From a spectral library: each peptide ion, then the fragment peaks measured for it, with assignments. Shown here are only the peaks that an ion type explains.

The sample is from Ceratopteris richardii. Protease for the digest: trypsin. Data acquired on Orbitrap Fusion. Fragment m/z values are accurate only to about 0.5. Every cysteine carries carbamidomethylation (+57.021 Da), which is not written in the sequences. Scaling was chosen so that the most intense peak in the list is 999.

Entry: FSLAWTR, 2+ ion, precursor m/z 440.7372
* 646.48 : 999 y5
* 431.32 : 763 prec-H2O^2+
* 533.25 : 536 y4
* 235.09 : 392 b2
* 647.41 : 387 y5 isotope
* 419.12 : 342 b4
* 462.29 : 271 y3
* 330.18 : 266 b3-H2O
* 207.02 : 153 a2
Confidence: 85%

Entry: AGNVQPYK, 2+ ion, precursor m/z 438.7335
* 407.10 : 999 y3
* 429.93 : 746 prec-H2O^2+
* 535.13 : 745 y4
* 374.62 : 396 y6^2+
* 470.21 : 368 b5
* 430.56 : 337 prec-NH3^2+
* 342.07 : 297 b4
* 730.20 : 258 b7
* 453.04 : 217 b5-NH3
* 408.17 : 195 y3 isotope
* 748.27 : 179 y6
* 713.17 : 179 b7-NH3
* 634.13 : 178 y5
* 517.16 : 140 y4-H2O
* 805.23 : 136 y7
* 731.09 : 134 b7 isotope
* 471.17 : 117 b5 isotope
* 243.07 : 100 b3
* 749.12 : 84 y6 isotope
* 147.01 : 70 y1
Confidence: 99%